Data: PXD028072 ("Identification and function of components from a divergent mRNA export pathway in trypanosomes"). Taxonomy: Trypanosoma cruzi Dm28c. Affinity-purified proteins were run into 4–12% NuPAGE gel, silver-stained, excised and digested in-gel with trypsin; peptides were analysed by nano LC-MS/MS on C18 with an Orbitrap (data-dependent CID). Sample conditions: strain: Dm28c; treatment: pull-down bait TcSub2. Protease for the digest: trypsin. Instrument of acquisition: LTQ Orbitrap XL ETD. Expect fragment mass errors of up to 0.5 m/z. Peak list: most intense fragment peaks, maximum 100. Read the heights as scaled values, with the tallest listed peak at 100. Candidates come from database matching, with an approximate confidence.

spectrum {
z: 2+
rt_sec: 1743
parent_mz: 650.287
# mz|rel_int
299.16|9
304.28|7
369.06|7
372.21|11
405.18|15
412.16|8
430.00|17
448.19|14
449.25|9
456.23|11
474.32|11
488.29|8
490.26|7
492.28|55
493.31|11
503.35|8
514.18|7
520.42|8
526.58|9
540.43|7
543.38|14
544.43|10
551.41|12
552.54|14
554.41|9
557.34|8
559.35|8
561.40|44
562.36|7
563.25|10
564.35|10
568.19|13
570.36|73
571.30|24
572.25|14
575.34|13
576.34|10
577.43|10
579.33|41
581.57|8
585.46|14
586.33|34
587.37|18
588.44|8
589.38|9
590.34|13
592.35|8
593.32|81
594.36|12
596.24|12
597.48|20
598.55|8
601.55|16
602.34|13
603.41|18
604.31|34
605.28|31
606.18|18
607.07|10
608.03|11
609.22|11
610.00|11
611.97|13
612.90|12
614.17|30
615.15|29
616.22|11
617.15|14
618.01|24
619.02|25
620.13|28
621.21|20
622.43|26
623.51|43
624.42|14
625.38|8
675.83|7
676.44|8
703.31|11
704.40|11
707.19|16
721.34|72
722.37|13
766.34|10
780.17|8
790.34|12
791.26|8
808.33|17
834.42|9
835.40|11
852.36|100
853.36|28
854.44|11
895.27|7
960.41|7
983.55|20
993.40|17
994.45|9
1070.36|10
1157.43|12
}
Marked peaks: b4-H2O (299.16), y2 (304.28), y3 (405.18), b5 (448.19), y4 (492.28), y4+i (493.31), y5-H2O (575.34), b6 or y10²⁺ (579.33), y5 (593.32), y5+i (594.36), y6 (721.34), y6+i (722.37), b8-H2O (790.34), b8 (808.33), y7-H2O (834.42), y7-NH3 (835.40), y7 (852.36), y7+i (853.36), b9 (895.27), y8 (983.55), y10 (1157.43)
Match: AASSMMQTSTER (99%)
Modifications: none
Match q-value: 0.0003
Source protein: SKI-interacting protein SKIP SNW domain-containing protein (TCDM_03106, V5BPR0)
Taxon: Trypanosoma cruzi
Neutral mass: 1298.559 Da